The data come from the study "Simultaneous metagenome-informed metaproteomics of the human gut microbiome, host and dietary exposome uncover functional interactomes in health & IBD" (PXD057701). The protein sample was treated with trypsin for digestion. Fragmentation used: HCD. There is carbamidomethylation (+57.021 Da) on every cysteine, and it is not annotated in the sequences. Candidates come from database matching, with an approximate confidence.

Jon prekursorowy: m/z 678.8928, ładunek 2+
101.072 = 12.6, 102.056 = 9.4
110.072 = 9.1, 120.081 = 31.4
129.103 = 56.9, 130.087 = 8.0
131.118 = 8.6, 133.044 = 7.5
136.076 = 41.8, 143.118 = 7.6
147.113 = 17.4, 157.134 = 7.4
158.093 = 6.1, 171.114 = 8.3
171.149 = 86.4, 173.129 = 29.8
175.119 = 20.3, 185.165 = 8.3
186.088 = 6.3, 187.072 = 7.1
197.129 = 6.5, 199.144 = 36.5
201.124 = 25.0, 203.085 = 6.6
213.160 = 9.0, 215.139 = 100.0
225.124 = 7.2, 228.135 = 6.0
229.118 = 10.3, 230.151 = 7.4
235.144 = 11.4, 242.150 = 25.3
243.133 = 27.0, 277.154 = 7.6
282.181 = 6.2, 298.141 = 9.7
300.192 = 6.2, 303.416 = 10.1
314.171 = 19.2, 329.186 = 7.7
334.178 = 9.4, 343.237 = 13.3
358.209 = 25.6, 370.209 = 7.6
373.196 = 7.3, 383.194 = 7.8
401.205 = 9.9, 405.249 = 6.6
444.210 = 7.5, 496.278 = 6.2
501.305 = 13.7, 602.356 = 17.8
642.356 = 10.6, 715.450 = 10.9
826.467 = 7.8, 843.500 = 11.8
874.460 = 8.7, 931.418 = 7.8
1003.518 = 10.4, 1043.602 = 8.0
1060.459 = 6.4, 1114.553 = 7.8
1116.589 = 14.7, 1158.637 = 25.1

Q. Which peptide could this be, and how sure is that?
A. VVDSLQLTGTKPV (confidence 99%)

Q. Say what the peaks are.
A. 215.139 -> y2+; 171.149 -> a2+; 199.144 -> b2+; 1158.637 -> y11+; 314.171 -> b3+; 602.356 -> y6+; 501.305 -> y5+; 343.237 -> y3+; 101.072 -> imm Q; 843.500 -> y8+; 642.356 -> b6+; 401.205 -> b4+; 1043.602 -> y10+; 383.194 -> b4-H2O+; 826.467 -> y8-NH3+; 444.210 -> internal-DSLQ; 197.129 -> y2-H2O+; 496.278 -> b5-H2O+

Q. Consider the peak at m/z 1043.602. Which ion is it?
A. The peak at m/z 1043.602 is assigned to y10+, which represents the last 10 residues (SLQLTGTKPV), charge 1+.